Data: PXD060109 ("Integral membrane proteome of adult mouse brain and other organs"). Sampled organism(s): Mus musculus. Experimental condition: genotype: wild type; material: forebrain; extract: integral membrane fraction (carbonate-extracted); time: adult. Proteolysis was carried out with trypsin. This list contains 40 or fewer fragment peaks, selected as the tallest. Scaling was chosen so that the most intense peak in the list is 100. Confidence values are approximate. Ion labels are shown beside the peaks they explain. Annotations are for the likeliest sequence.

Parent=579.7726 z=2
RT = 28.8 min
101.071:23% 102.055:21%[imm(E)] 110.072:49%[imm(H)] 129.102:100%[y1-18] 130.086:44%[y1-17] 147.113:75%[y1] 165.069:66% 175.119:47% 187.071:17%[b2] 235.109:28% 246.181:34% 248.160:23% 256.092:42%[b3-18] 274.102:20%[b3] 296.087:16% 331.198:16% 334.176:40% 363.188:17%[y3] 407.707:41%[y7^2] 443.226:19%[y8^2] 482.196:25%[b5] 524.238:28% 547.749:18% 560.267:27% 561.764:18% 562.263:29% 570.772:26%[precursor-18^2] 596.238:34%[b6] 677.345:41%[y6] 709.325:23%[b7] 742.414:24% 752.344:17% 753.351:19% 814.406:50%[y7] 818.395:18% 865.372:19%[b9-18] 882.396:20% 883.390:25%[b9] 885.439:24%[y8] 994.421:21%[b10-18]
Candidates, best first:
1) [Formyl]-SASAHNLSSEK	80%
2) S[Formyl]ASAHNLSSEK	10%
The doubt is over which residue is modified.
Organism: Mus musculus | Measured neutral mass: 1157.531 Da